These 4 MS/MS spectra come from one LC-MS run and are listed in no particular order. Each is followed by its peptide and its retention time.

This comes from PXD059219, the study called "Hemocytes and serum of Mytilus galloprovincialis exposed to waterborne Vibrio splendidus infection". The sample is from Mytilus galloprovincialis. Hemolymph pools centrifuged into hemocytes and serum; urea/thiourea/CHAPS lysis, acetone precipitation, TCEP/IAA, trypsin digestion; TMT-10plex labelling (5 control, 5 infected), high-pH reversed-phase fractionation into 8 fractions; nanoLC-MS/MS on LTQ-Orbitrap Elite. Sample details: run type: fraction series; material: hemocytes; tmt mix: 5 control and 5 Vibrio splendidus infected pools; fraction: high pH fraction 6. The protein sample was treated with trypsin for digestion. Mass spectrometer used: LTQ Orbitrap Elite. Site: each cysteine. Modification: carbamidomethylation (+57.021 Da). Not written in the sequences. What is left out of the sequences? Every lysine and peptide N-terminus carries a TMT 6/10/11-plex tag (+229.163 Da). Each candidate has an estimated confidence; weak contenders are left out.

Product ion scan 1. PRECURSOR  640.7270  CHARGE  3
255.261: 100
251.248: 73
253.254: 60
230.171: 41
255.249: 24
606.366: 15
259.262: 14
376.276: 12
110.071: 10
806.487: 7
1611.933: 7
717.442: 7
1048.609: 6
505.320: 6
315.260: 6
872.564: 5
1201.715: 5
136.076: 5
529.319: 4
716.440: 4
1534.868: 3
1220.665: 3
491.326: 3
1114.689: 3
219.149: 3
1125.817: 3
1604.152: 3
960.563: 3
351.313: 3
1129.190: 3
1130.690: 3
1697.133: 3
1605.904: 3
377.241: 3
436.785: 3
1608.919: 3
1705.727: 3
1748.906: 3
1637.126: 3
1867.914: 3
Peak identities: 230.171: whole tag, 315.260: a1, 376.276: y1, 436.785: b4(2+), 505.320: y2, 606.366: y3, 806.487: y5, 872.564: b4, 1048.609: y7, 1114.689: b6, 1201.715: b7, 1220.665: y9
Top hit: LKGDLESITEK
Match probability: 99%
Also possible: -
Eluted at 118.3 min

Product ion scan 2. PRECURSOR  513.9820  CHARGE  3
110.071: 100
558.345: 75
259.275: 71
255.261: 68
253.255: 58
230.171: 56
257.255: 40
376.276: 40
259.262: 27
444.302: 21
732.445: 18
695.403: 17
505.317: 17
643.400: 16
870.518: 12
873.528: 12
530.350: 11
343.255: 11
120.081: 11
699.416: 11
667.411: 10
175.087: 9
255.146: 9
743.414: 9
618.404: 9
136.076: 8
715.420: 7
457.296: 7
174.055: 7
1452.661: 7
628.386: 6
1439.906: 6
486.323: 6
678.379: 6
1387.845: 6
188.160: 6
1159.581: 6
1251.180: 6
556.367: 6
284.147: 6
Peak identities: 110.071: H immonium, 230.171: whole tag, 343.255: b1, 376.276: y1, 444.302: b2, 505.317: y2, 530.350: a3, 558.345: b3, 618.404: y3, 667.411: a4, 678.379: b4-NH3, 695.403: b4, 715.420: y4-NH3, 732.445: y4
Top hit: LTNHLNLEK
Match probability: 99%
Also possible: -
Eluted at 88.9 min

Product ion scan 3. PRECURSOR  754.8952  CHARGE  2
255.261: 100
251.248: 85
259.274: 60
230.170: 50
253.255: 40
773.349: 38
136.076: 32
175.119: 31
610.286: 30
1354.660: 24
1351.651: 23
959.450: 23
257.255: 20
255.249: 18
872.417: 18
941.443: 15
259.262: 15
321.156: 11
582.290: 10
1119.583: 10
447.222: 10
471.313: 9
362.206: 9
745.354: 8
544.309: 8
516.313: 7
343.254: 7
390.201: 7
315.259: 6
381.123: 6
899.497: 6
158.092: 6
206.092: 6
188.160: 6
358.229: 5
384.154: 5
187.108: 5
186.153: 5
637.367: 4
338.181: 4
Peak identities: 136.076: Y immonium, 158.092: y1-NH3, 175.119: y1, 230.170: whole tag, 321.156: y2-NH3, 338.181: y2, 362.206: a1, 384.154: int(GYY), 390.201: b1, 447.222: b2, 582.290: a3, 610.286: b3, 637.367: y5, 745.354: a4, 773.349: b4, 872.417: b5, 899.497: y7, 941.443: b6-H2O, 959.450: b6, 1119.583: y9
Top hit: CGYYVSVLYR
Match probability: 99%
Also possible: -
Eluted at 120.7 min

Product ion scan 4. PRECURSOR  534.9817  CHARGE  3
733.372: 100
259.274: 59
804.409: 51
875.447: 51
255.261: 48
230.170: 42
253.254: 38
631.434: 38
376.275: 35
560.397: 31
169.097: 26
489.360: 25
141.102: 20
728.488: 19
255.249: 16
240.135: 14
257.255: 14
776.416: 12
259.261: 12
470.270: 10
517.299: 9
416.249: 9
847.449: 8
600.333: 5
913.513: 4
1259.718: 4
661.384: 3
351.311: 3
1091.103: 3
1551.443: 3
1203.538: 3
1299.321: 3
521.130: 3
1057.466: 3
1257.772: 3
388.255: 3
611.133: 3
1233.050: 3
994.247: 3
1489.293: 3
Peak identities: 141.102: int(AP-CO), 169.097: int(AP), 230.170: whole tag, 240.135: int(AAP), 376.275: y1, 388.255: a1, 416.249: b1, 489.360: y2, 517.299: b2, 560.397: y3, 600.333: b3-H2O, 631.434: y4, 728.488: y5, 733.372: b4, 776.416: a5, 804.409: b5, 847.449: a6, 875.447: b6
Top hit: WTTDAAPAAIK
Match probability: 99%
Also possible: -
Eluted at 112.6 min